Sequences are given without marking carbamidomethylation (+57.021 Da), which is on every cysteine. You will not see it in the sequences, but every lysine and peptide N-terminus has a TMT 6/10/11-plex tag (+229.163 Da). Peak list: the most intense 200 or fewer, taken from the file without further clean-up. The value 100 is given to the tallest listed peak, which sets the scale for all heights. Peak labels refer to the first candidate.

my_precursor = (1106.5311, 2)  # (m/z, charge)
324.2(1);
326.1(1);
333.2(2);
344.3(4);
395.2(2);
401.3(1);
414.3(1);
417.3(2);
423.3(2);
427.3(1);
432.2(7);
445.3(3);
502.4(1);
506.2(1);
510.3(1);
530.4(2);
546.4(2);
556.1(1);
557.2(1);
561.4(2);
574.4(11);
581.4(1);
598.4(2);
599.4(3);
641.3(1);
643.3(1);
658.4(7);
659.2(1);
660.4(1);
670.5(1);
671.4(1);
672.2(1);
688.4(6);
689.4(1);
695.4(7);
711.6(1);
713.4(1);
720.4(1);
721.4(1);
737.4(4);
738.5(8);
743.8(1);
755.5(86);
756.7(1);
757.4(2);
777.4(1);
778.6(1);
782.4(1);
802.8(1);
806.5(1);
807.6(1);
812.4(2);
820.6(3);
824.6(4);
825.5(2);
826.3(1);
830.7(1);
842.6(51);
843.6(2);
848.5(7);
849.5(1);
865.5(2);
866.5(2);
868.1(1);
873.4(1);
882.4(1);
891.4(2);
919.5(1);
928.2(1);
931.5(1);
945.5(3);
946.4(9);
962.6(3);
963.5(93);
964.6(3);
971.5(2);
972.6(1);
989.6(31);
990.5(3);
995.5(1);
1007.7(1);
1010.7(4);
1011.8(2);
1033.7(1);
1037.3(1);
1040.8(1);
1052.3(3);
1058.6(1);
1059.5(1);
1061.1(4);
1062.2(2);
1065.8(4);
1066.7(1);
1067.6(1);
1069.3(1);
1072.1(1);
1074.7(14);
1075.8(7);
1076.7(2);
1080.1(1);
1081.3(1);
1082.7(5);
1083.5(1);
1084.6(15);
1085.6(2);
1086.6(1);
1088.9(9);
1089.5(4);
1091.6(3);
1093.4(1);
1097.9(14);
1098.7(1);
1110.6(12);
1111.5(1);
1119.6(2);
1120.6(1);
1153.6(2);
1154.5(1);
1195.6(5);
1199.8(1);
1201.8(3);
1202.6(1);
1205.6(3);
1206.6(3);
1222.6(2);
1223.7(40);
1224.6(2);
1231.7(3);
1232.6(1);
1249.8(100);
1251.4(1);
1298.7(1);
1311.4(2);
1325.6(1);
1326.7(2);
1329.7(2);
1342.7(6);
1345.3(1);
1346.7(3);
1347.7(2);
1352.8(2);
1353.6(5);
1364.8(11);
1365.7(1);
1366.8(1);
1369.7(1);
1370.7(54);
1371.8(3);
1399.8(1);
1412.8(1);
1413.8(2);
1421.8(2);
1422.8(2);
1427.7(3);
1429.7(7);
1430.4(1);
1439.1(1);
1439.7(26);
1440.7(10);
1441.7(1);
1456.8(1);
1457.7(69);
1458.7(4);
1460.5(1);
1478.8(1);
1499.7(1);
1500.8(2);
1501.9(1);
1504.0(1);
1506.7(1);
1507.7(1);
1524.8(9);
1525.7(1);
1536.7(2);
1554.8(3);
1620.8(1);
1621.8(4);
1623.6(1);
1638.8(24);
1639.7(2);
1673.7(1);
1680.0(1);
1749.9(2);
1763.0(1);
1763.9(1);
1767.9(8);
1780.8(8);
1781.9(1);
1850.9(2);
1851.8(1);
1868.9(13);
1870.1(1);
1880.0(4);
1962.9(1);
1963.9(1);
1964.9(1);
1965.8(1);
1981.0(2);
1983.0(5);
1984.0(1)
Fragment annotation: 432.2: y4, 561.4: y5, 658.4: y6, 755.5: y7, 842.6: y8, 989.6: y9, 1249.8: y11, 1364.8: y12, 1524.8: y13, 1638.8: y14, 1767.9: y15, 1868.9: y16, 344.3: b1, 445.3: b2, 574.4: b3, 688.4: b4, 848.5: b5, 963.5: b6, 1110.6: b7, 1223.7: b8, 1370.7: b9, 1457.7: b10, 1554.8: b11, 1780.8: b13, 1880.0: b14, 1981.0: b15, 737.4: y7-18, 738.5: y7-17, 824.6: y8-18, 1084.6: y10-18, 1231.7: y11-18, 1346.7: y12-18, 1621.8: y14-17, 1749.9: y15-18, 945.5: b6-18, 946.4: b6-17, 1205.6: b8-18, 1206.6: b8-17, 1353.6: b9-17, 1439.7: b10-18, 546.4: a3, 820.6: a5, 1082.7: a7, 1195.6: a8, 1342.7: a9, 1429.7: a10, 1097.9: prec-18^2+, 689.4: b4 isotope, 756.7: y7 isotope, 843.6: y8 isotope, 849.5: b5 isotope, 964.6: b6 isotope, 990.5: y9 isotope, 1111.5: b7 isotope, 1224.6: b8 isotope, 1232.6: y11-18 isotope, 1347.7: y12-18 isotope, 1365.7: y12 isotope, 1371.8: b9 isotope, 1458.7: b10 isotope, 1525.7: y13 isotope, 1639.7: y14 isotope, 1781.9: b13 isotope, 1870.1: y16 isotope
Top hit: NTENCDFLFSPPEVTGR 0.99
PTMs: only the fixed ones
Molecular formula: C93[13C]4H147N24[15N]O32S
Error: +0.3 ppm
Intensity explained: 78%
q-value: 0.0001
Measured neutral mass: 2211.048 Da
Order taken from the database: G16-R17

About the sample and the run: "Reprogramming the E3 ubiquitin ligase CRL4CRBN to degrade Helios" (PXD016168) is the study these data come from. Taxonomy: Homo sapiens. Recorded for this sample: run type: fraction series; strain: Jurkat; material: cells; health: T-cell acute lymphoblastic leukemia cell line; time: 4 hours; tmt channels: vehicle (DMSO) x3, ALV1 1 µM, ALV2 1 µM; fraction: 21. Protein digestion was performed with trypsin. MS instrument: Orbitrap Fusion Lumos | fragmentation: CID. MS2 resolution: low (0.5 m/z tolerance).